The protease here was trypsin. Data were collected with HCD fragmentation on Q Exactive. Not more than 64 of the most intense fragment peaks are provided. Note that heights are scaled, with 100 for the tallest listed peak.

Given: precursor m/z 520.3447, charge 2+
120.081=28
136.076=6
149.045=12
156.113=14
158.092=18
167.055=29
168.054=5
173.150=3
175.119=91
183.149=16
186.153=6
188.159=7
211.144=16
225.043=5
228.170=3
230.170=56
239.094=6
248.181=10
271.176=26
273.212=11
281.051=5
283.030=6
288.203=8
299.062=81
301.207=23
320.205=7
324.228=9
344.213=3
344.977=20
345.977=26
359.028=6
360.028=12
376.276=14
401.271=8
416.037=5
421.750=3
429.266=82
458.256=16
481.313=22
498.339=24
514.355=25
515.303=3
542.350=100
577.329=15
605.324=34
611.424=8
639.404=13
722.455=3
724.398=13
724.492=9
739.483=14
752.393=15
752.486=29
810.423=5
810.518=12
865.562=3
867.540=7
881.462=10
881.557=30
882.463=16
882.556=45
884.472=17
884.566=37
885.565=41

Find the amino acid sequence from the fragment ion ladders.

The neutral mass is 1038.675 Da for the 2+ precursor at m/z 520.3447.

y series, read from the C-terminus, starting from water plus a proton (19.018):
y1 175.119: +156.101 = R
y2 288.203: +113.084 = L/I
y4 498.339: +210.136 = a gap that may be L/I + P (this step gives no order)
y5 611.424: +113.085 = L/I
y6 739.483: +128.059 = Q
From the final y ion to the whole peptide (MH+): 300.20 = A with the terminal +229.16

b ions in order from the N-terminus, measured from a proton (1.007):
b1 301.207: +300.200 = A with the terminal +229.16
b2 429.266: +128.059 = Q
b3 542.350: +113.084 = L/I
b4 639.404: +97.054 = P
b5 752.486: +113.082 = L/I
b6 865.562: +113.076 = L/I
Interval from the last b ion to the full peptide (MH+ less H2O): 156.11 = R

Matched to [+229.1629]-AQIPILR, 1038.675 Da calc. These steps cannot tell L from I.

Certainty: 95%
Fragment ions: 175.119 (y1) | 288.203 (y2) | 498.339 (y4) | 611.424 (y5) | 739.483 (y6) | 301.207 (b1) | 429.266 (b2) | 542.350 (b3) | 639.404 (b4) | 752.486 (b5) | 865.562 (b6) | 158.092 (y1-NH3) | 271.176 (y2-NH3) | 481.313 (y4-NH3) | 722.455 (y6-NH3) | 273.212 (a1) | 401.271 (a2) | 514.355 (a3) | 724.492 (a5) | 183.149 (IP-CO internal) | 211.144 (IP internal) | 324.228 (IPI internal) | 230.170 (tag ion)